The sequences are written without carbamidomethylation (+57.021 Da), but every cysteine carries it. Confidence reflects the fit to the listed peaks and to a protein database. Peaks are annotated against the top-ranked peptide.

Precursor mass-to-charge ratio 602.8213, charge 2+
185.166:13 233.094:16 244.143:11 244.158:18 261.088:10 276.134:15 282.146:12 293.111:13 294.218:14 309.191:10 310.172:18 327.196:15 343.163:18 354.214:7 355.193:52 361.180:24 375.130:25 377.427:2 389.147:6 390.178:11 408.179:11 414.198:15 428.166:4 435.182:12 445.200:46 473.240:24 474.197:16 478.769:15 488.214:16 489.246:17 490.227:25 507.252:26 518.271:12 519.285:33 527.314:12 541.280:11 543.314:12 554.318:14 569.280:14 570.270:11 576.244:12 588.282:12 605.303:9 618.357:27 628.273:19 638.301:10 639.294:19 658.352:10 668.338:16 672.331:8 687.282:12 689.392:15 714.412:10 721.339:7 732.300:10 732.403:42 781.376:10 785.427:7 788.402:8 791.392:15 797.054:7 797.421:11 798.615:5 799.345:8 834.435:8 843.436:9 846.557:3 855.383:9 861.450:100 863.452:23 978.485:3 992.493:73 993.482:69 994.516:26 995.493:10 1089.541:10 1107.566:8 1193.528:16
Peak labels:
* 519.285 = y4
* 618.357 = y5
* 732.403 = y6
* 861.450 = y7
* 992.493 = y8
* 473.240 = b4
* 354.214 = y3-H2O
* 355.193 = y3-NH3
* 843.436 = y7-H2O
* 569.280 = b5-H2O
* 570.270 = b5-NH3
* 668.338 = b6-H2O
* 185.166 = a2
* 343.163 = int. ENV
* 375.130 = int. MEN
* 474.197 = int. MENV
* 488.214 = int. LMEN
* 489.246 = int. NVFQ
* 490.227 = int. ENVF
Leading candidate: VLMENVFQPK (0.99)
Mods: none | Precursor mass error: -3.4 ppm | Share of listed intensity explained: 40% | Cleavages seen: 5 of 9 | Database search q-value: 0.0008 | Protein match: Dynein axonemal intermediate chain 4 (Dnai4, E9PYY5) | Location: 361-370 | Observed mass: 1203.628 Da | Order not shown by the fragments: V1-L2, F7-K10

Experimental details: Sample species: Mus musculus. The sample: material: sperm from caudal epididymis; time: 8 weeks old; multiplexed genotypes: Tmem232 knockout and wild type. Proteins were cut into peptides with trypsin. The spectra were recorded on timsTOF Pro. Processing: isotope clusters collapsed and converted to charge 1; other peaks left as measured.